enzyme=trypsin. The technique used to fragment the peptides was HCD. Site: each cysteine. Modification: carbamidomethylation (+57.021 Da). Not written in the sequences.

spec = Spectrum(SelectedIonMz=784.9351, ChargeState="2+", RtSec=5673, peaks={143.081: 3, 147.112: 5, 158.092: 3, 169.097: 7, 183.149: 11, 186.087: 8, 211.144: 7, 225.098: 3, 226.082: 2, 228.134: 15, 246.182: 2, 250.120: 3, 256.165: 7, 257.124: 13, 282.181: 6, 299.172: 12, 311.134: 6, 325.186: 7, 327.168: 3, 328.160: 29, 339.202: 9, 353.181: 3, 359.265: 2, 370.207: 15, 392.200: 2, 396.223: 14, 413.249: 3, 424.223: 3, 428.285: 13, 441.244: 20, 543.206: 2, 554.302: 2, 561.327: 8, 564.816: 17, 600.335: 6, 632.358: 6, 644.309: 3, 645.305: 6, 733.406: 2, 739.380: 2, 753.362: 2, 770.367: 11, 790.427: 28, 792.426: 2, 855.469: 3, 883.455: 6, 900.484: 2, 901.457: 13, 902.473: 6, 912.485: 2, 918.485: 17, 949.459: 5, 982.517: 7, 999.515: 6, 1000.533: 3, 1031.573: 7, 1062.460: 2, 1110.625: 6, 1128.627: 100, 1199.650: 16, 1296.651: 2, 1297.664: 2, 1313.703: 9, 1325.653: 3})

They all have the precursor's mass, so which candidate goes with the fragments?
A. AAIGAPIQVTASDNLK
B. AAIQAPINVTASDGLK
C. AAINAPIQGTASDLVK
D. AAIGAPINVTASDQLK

Result: C, AAINAPIQGTASDLVK.

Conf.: 0.99
Peaks accounted for: 1128.627 -> y_11+, 790.427 -> y_8+, 441.244 -> b_5+, 918.485 -> y_9+, 564.816 -> y_11++, 1199.650 -> y_12+, 370.207 -> b_4+, 228.134 -> int(IN), 396.223 -> int(INAP), 901.457 -> y_9-NH3+, 299.172 -> int(AIN), 183.149 -> int(PI-CO), 1313.703 -> y_13+, 339.202 -> int(PIQ), 186.087 -> int(NA), 561.327 -> y_5+, 211.144 -> int(PI), 1031.573 -> y_10+, 169.097 -> int(AP), 256.165 -> b_3+, 600.335 -> y_12++, 632.358 -> y_6+, 282.181 -> int(API), 1110.625 -> y_11-H2O+, 147.112 -> y_1+, 353.181 -> b_4-NH3+, 413.249 -> a_5+, 143.081 -> b_2+, 424.223 -> b_5-NH3+, 158.092 -> int(NA-CO), 900.484 -> y_9-H2O+, 733.406 -> y_7+, 359.265 -> y_3+, 246.182 -> y_2+